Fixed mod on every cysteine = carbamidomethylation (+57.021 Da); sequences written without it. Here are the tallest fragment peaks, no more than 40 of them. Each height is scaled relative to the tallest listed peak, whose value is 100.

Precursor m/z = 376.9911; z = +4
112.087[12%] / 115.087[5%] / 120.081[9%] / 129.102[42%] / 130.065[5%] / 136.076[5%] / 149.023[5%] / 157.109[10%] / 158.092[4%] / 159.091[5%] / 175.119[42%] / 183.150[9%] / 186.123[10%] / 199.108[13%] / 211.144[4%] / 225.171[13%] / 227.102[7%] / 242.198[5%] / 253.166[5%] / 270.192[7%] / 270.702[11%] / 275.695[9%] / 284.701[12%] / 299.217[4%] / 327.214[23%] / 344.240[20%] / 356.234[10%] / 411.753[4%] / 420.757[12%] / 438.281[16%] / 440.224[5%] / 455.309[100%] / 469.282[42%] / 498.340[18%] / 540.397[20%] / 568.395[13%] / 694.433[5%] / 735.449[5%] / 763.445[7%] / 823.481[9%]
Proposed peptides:
1) RIGKLPEGRPLLR, probability 0.99
Modified residues: none
Calculated mass: 1503.9362 Da
Precursor mass error: -0.6 ppm
Cleavages seen: 8 of 12
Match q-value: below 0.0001
Source protein: TRUD domain-containing protein (LtaPh_1112700, A0A640KAZ6)
Protein positions: 144-156
Ion assignments: 112.087: R-NH3 immonium, 157.109: y1-H2O, 158.092: y1-NH3, 175.119: y1, 183.150: int(LP-CO), 186.123: int(GK), 199.108: int(PE-CO), 211.144: int(LP), 227.102: int(PE), 242.198: a2, 253.166: b2-NH3, 270.192: b2, 275.695: b5-H2O 2+, 284.701: b5 2+, 299.217: a3, 327.214: b3, 356.234: y6 2+, 411.753: y7-H2O 2+, 420.757: y7 2+, 438.281: b4-NH3, 440.224: int(PEGR), 455.309: b4, 469.282: y8 2+, 498.340: y4, 540.397: a5, 568.395: b5, 694.433: y6-NH3, 823.481: y7-NH3

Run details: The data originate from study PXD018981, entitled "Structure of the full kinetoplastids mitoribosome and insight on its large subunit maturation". Species listed for the study: Leishmania tarentolae and Trypanosoma cruzi cruzi. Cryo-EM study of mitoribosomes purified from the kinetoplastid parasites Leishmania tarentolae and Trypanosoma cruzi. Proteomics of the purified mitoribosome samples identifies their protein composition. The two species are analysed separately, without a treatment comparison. The peptides come from proteins digested with trypsin. Spectra were acquired by HCD fragmentation; the instrument was Q Exactive.